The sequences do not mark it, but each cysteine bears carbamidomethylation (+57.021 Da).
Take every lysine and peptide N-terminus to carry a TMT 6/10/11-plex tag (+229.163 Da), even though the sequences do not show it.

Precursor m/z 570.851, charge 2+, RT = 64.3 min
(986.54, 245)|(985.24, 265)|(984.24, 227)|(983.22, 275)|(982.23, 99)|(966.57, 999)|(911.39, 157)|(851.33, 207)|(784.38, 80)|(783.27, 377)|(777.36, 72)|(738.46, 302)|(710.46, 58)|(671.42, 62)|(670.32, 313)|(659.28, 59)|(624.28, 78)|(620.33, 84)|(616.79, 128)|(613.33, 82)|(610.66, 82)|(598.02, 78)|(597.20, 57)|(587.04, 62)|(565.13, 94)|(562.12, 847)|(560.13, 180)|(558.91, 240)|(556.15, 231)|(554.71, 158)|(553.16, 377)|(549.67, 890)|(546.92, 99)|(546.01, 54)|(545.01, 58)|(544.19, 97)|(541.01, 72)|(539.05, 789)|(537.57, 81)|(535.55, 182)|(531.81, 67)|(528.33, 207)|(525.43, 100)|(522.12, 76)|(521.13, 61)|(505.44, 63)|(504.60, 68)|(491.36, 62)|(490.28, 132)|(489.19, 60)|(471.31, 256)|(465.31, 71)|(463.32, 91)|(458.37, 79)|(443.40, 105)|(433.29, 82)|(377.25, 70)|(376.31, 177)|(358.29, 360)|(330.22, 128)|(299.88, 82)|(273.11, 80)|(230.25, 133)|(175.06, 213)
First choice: QIGPLIDR
Assignment confidence: 99%
Not ruled out: none
Monoisotopic mass: 1139.6865 Da; Intensity explained: 38%; Cleavages seen: 5 of 7; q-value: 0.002
Marked peaks: 175.06 (y1 +R), 613.33 (y5), 670.32 (y6 +G), 783.27 (y7 +I), 358.29 (b1 +Q), 471.31 (b2 +I), 528.33 (b3 +G), 738.46 (b5 +PL), 966.57 (b7 +ID), 273.11 (y2-NH3), 330.22 (a1), 443.40 (a2), 710.46 (a5), 562.12 (precursor-H2O++), 671.42 (y6 iso1), 784.38 (y7 iso1)

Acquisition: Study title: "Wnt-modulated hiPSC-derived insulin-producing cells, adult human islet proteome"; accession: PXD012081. The sample material stems from Homo sapiens. Recorded for this sample: run type: fraction series; material: hiPSC-derived pancreatic endocrine cells and adult pancreatic islets (mixed in TMT pool); extract: basic pH reversed-phase peptide fraction. The proteins were cleaved with trypsin. The measurements used Orbitrap Fusion as the mass spectrometer and CID for fragmentation. MS2 resolution: low (0.5 m/z tolerance).